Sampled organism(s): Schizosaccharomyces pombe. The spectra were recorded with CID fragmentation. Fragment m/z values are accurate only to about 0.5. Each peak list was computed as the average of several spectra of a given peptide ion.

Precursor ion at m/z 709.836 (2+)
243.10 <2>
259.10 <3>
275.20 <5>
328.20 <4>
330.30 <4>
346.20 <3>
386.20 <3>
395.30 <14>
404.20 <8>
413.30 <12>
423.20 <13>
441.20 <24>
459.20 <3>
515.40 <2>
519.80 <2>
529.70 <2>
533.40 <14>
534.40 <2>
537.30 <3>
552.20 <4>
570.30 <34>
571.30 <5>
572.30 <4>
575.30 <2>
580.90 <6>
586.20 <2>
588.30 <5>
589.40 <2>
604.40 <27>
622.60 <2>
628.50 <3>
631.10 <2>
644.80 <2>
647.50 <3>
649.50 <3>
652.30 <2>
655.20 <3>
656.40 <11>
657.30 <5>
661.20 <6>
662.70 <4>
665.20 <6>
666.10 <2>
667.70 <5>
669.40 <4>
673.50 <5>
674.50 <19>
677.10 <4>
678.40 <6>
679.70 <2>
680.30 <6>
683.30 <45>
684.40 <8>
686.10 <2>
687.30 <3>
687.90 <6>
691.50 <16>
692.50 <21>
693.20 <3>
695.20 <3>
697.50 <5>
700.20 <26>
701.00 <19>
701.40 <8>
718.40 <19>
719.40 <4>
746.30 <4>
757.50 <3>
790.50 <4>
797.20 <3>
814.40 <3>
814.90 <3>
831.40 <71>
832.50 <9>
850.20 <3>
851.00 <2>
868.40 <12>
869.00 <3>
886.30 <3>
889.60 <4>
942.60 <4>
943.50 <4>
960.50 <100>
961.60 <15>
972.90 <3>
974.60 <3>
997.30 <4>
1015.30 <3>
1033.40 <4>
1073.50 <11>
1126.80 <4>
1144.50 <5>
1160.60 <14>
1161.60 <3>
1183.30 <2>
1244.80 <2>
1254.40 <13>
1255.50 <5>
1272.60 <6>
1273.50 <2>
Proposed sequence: EESIEINAEEGAK
Probability correct: 0.99
Elemental formula: C58H95N15O26
Theoretical neutral mass: 1417.6573 Da
Species: Schizosaccharomyces pombe
Residues whose order the peaks leave open: G11-K13
Fragment assignments: y9 (960.50) | y8 (831.40) | b6-18 (683.30) | b5-18 (570.30) | y6 (604.40) | b4-18 (441.20) | y7 (718.40) | y9+i (961.60) | y11 (1160.60) | y5 (533.40) | b12-18 (1254.40) | b8-18 (868.40) | y10 (1073.50) | y8+i (832.50) | b6-18+i (684.40) | y4 (404.20) | b5-18+i (571.30) | y3 (275.20) | b10 (1144.50) | b5 (588.30) | y9-17 (943.50) | b3-18 (328.20) | y7+i (719.40) | b8 (886.30) | y11+i (1161.60) | b2 (259.10) | b4 (459.20) | y4-18 (386.20) | b3 (346.20) | y8-17 (814.40) | y5+i (534.40) | b5+i (589.40)